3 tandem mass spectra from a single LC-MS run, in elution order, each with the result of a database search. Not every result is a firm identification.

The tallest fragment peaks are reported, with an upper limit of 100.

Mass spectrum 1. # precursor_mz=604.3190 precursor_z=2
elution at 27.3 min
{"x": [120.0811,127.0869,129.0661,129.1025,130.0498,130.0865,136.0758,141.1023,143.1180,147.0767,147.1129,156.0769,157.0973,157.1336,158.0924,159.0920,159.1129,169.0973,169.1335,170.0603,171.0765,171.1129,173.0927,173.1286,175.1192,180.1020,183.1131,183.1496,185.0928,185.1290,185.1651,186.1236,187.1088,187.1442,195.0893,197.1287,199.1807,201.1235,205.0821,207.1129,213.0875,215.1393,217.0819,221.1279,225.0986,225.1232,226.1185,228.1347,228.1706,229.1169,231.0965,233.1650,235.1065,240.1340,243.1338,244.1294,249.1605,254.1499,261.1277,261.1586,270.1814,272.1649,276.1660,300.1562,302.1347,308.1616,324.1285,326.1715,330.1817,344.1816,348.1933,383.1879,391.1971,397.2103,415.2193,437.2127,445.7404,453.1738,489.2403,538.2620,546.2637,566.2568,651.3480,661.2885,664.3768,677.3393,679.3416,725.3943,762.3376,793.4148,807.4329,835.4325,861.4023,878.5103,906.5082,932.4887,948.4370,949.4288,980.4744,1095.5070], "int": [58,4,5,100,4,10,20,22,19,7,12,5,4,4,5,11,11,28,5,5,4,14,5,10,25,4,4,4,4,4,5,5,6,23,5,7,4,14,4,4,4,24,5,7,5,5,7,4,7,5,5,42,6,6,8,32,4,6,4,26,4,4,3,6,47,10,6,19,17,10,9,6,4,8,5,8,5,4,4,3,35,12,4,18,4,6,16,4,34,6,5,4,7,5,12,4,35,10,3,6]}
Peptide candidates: unknown
Precursor neutral mass: 1206.623 Da

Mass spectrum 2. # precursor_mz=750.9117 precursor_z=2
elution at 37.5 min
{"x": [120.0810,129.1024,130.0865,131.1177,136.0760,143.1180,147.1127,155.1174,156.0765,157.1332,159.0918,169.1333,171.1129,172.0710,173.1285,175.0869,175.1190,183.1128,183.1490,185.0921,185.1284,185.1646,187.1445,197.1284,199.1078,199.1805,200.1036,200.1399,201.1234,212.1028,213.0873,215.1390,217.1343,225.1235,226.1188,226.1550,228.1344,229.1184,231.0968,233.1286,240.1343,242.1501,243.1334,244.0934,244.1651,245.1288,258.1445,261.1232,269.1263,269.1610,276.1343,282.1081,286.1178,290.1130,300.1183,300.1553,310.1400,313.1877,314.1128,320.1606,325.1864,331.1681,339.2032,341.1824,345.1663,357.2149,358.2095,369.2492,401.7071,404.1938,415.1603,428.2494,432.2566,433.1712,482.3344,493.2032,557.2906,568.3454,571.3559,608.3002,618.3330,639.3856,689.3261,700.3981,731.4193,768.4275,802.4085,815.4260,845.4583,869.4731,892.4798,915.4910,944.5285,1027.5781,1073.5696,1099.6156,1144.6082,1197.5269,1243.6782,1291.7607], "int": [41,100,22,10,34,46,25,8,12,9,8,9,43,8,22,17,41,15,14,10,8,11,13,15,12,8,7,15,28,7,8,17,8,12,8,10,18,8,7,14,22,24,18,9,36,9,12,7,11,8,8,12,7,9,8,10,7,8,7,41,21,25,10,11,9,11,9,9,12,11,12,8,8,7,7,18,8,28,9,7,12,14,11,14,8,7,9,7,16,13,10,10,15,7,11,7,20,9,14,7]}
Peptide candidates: {"KEVAEVNLWGTVR": "99%"}
Elemental formula: C67H109N19O20; Share of listed intensity explained: 16%; Protein: D-beta-hydroxybutyrate dehydrogenase, mitochondrial (Bdh1, Q80XN0); Organism: Mus musculus; Precursor neutral mass: 1499.809 Da; Cleavage: one end was not made by the enzyme; Order taken from the database: K1-E2, G10-V12
Annotated peaks: 159.0918 is imm(W), 175.1190 is y1, 240.1343 is b2-H2O, 258.1445 is b2, 339.2032 is b3-H2O, 357.2149 is b3, 358.2095 is y3-NH3, 428.2494 is b4, 432.2566 is y4, 557.2906 is b5, 618.3330 is y5, 731.4193 is y6, 845.4583 is y7, 944.5285 is y8, 1073.5696 is y9, 1144.6082 is y10, 1243.6782 is y11

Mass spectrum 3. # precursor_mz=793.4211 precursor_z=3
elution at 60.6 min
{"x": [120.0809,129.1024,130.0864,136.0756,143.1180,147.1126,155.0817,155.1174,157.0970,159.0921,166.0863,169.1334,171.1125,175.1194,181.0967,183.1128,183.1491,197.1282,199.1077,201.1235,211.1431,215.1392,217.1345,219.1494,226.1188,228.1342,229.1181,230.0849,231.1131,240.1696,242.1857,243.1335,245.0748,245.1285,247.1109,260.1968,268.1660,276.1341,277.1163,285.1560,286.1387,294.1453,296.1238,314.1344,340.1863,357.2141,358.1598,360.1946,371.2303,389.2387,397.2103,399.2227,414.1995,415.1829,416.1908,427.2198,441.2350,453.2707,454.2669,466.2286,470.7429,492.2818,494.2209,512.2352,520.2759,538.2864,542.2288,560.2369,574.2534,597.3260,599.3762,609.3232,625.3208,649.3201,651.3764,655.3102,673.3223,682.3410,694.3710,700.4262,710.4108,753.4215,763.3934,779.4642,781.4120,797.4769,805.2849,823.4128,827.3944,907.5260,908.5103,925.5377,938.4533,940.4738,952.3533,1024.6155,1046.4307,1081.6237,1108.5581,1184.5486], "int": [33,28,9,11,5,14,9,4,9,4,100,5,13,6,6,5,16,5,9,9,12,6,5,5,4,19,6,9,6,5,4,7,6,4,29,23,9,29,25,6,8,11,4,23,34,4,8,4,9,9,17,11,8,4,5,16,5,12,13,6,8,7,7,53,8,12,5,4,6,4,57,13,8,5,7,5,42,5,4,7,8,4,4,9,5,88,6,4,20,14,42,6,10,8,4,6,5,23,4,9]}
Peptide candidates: {"VM[+15.9949]PTDLPGLEDLGVQPTPLELK": "99%"}
Elemental formula: C106H176N24O35S; Share of listed intensity explained: 56%; Protein: NADH dehydrogenase [ubiquinone] 1 alpha subcomplex subunit 9, mitochondrial (Ndufa9, Q9DC69); Organism: Mus musculus; Precursor neutral mass: 2377.241 Da; Cleavage: one end was not made by the enzyme; Order taken from the database: V1-M2, P3-D5, P7-G8, E10-D11, G13-V14, P18-L19
Annotated peaks: 129.1024 is y1-H2O, 130.0864 is y1-NH3, 147.1126 is y1, 183.1128 is b2-CH4SO, 242.1857 is y2-H2O, 247.1109 is b2, 260.1968 is y2, 268.1660 is LPG internal, 285.1560 is GVQ internal, 286.1387 is DLG internal, 296.1238 is PTD-H2O internal, 314.1344 is PTD internal, 340.1863 is PLE internal, 358.1598 is LED internal, 371.2303 is y3-H2O, 389.2387 is y3, 397.2103 is PGLE internal, 415.1829 is GLED internal, 427.2198 is PTDL internal, 441.2350 is TPLE internal, 453.2707 is PLEL internal, 454.2669 is y8-H2O^2+, 512.2352 is PGLED internal, 538.2864 is PTPLE internal, 542.2288 is b5-H2O, 560.2369 is b5, 599.3762 is y5, 609.3232 is b6-CH4SO, 625.3208 is PGLEDL internal, 655.3102 is b6-H2O, 673.3223 is b6, 700.4262 is y6, 763.3934 is b8-CH4SO, 779.4642 is y7-H2O, 797.4769 is y7, 827.3944 is b8, 907.5260 is y8-H2O, 908.5103 is y8-NH3, 925.5377 is y8, 940.4738 is b9, 1081.6237 is y10, 1184.5486 is b11

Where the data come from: In terms of species, the sample is from Mus musculus. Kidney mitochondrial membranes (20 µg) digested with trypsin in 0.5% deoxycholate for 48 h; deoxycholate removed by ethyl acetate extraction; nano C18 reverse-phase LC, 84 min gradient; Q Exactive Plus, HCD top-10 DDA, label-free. The sample: material: kidney mitochondrial membranes; genotype: wild type; health: healthy; time: age 4-5 weeks. Cleaved with trypsin. Fragmentation type: HCD.